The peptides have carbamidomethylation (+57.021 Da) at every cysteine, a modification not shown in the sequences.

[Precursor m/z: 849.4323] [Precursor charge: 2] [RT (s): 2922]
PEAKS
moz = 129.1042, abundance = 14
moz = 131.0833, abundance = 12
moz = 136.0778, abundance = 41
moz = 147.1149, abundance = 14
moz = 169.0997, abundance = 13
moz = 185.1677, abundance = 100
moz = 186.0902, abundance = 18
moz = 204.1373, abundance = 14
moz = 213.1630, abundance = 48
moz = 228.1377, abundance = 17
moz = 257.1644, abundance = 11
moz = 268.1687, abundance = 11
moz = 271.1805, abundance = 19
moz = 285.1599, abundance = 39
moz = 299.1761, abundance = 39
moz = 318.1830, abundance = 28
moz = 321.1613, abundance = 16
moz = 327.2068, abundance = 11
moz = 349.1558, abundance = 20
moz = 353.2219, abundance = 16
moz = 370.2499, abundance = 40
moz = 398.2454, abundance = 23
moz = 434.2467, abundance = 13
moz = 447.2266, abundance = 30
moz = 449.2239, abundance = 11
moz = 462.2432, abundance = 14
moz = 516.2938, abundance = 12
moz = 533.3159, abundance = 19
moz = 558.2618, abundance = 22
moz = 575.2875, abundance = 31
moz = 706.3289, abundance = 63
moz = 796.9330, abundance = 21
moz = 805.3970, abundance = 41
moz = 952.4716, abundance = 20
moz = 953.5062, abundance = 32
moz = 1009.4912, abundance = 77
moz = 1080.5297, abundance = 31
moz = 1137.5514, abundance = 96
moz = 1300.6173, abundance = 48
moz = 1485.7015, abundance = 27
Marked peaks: y1-H2O (129.1042), Y immonium (136.0778), y1 (147.1149), a2 (185.1677), int. GGA (186.0902), y2 (204.1373), b2 (213.1630), int. LGG (228.1377), int. LGGA (299.1761), y3 (318.1830), b4 (327.2068), int. GGAY (349.1558), a5 (370.2499), b5 (398.2454), y4 (447.2266), y5-NH3 (558.2618), y5 (575.2875), y6 (706.3289), y7 (805.3970), y8 (952.4716), y9 (1009.4912), y10 (1080.5297), y11 (1137.5514), y12 (1300.6173), y15 (1485.7015)
Assignment: VLGGAYGAGFVMQENGK (0.99)
Mass error: +15.2 ppm; Precursor neutral mass: 1696.850 Da

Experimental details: Recorded for this sample: material: bacterial cells; medium: meat simulation medium; time: exponential growth phase. The digesting enzyme was trypsin. Spectra were recorded on Q Exactive HF-X using HCD fragmentation.